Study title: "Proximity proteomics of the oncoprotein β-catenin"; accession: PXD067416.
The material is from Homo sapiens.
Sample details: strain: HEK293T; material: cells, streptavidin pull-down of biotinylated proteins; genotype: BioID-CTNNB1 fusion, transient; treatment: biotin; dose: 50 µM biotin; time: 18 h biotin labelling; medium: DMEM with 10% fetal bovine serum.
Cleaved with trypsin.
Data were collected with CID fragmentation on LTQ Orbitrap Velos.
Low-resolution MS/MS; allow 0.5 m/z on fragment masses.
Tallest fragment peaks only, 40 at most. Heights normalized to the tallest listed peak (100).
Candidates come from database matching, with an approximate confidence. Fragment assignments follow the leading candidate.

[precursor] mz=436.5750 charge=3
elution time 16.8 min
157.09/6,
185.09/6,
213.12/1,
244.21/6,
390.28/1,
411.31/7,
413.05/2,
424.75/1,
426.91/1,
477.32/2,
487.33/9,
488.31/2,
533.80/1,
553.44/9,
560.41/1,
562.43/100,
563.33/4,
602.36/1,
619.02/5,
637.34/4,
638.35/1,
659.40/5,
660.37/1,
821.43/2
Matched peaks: 390.28 (y3) | 487.33 (y4) | 244.21 (y4^2) | 602.36 (y5) | 562.43 (y10^2) | 619.02 (y11^2) | 185.09 (b2) | 821.43 (b8) | 411.31 (b8^2) | 553.44 (y10-H2O^2) | 488.31 (y4 M+1)
Match: ALGLHLTDPSQR
Reliability: very high
Alternative assignments: -
Formula: C56H94N18O18 | Theoretical neutral mass: 1306.6993 Da | Error: +2.9 ppm | Share of listed intensity explained: 83% | Cleavages seen: 5 of 11 | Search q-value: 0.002 | Order not fixed by the main ion series: G3-T7, S10-R12